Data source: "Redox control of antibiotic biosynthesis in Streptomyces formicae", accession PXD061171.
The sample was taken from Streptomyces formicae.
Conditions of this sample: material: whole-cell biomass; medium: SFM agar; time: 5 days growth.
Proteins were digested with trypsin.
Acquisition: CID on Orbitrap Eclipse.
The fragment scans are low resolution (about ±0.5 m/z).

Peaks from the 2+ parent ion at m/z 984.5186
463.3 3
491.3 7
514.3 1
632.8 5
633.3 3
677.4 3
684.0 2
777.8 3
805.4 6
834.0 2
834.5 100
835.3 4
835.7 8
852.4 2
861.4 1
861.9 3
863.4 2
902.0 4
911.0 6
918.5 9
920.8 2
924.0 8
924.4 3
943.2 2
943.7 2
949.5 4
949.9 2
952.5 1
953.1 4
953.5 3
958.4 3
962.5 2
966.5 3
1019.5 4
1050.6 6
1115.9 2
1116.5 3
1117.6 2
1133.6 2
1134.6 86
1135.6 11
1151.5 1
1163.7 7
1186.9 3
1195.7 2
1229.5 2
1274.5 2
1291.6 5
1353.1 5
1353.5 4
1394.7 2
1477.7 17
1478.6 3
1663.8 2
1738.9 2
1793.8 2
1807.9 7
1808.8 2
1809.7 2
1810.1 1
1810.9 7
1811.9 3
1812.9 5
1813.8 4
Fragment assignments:
y(8): 834.5
y(9) +D: 949.5
y(10) +T: 1050.6
y(11) +L: 1163.7
y(12) +Q: 1291.6
y(13) +W: 1477.7
b(1) +[+304.2071]-W: 491.3
b(2) +W: 677.4
b(3) +Q: 805.4
b(4) +L: 918.5
b(5) +T: 1019.5
b(6) +D: 1134.6
b(8) +PY: 1394.7
b(6)-H2O: 1116.5
a(1): 463.3
y(8) 13C: 835.3
b(6) 13C: 1135.6
y(13) 13C: 1478.6
Top hit: [+304.2071]-WWQLTDPYGGLATR
P(correct): 99%
Could also be: none
Modified residues: a TMTpro tag on the N-terminus | Mass error: +0.0 ppm | Explained intensity: 67% | Protein: histidine kinase (KY5_1393c, A0A291Q3V4) | Location: 87-100 | Taxon: Streptomyces formicae | Order not fixed by the main ion series: P7-Y8, G9-R14